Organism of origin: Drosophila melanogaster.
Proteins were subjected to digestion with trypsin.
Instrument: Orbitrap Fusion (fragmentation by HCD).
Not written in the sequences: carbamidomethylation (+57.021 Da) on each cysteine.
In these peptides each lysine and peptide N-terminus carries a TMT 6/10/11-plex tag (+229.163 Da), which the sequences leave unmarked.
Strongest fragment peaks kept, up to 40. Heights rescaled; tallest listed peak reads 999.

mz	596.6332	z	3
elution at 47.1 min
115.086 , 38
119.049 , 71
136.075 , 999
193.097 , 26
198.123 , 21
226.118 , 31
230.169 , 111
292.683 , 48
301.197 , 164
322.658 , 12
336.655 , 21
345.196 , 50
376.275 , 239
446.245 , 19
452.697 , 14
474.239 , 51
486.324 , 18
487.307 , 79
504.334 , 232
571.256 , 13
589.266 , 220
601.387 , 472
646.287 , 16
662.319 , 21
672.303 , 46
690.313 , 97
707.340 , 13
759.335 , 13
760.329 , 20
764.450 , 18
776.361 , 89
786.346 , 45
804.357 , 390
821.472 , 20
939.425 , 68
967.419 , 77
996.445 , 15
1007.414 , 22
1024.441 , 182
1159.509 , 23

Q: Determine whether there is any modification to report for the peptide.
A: No, nothing to report.

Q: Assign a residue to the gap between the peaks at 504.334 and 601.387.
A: Subtraction gives 97.053, which matches the residue mass of proline (P) (97.053).

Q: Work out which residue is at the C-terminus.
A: Lysine (K).

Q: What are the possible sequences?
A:
1. DEDTNYGYPQK (confident)

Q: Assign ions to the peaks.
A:
136.075	imm Y
198.123	int PQ-CO
226.118	int PQ
230.169	whole tag
292.683	y3-NH3++
301.197	y3++
345.196	b1
376.275	y1
446.245	a2
474.239	b2
486.324	y2-H2O
487.307	y2-NH3
504.334	y2
571.256	b3-H2O
589.266	b3
601.387	y3
662.319	a4
672.303	b4-H2O
690.313	b4
764.450	y4
776.361	a5
786.346	b5-H2O
804.357	b5
821.472	y5
939.425	a6
967.419	b6
996.445	a7
1007.414	b7-NH3
1024.441	b7

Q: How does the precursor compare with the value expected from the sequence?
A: Calculated m/z: 596.6333; error: -0.1 ppm.